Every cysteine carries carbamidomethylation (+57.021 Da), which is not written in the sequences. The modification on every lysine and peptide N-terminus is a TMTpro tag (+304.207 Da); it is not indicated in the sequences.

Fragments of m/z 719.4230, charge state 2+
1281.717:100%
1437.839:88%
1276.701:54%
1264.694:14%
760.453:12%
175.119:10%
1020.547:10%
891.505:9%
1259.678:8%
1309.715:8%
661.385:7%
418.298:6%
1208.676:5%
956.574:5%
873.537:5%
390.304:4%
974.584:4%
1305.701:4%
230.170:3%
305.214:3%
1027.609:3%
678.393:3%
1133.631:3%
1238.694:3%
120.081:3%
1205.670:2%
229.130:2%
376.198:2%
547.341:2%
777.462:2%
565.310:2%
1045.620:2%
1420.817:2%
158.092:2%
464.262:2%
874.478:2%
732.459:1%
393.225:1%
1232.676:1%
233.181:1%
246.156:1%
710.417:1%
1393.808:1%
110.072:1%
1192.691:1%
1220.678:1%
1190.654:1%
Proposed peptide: IENVITAFAR
P(correct): 99%
Other candidates: nothing close
Molecular formula: C59[13C]7H109N15[15N]2O18
Calculated monoisotopic mass: 1436.8312 Da
Matched intensity: 48%
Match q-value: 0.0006
Protein's organism: Python bivittatus
Order not fixed by the main ion series: none
Peak annotations: {"175.119": "y1", "246.156": "y2", "393.225": "y3", "464.262": "y4", "565.310": "y5", "678.393": "y6", "777.462": "y7", "891.505": "y8", "1020.547": "y9", "418.298": "b1", "547.341": "b2", "661.385": "b3", "760.453": "b4", "873.537": "b5", "974.584": "b6", "1045.620": "b7", "1192.691": "b8", "158.092": "y1-NH3", "229.130": "y2-NH3", "376.198": "y3-NH3", "874.478": "y8-NH3", "956.574": "b6-H2O", "1027.609": "b7-H2O", "390.304": "a1", "732.459": "a4", "710.417": "precursor-H2O++", "1437.839": "precursor", "120.081": "imm. F", "305.214": "intact tag"}

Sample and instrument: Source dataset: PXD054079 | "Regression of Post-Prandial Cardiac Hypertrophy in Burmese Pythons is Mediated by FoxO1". The specimen is from Python bivittatus. Experimental condition: material: heart ventricle tissue; mixed: pooled feeding timepoints (TMT multiplex). enzyme=trypsin. What were the spectra measured on? Q Exactive HF-X. Fragments with a clear isotope pattern were recalculated as singly charged ions.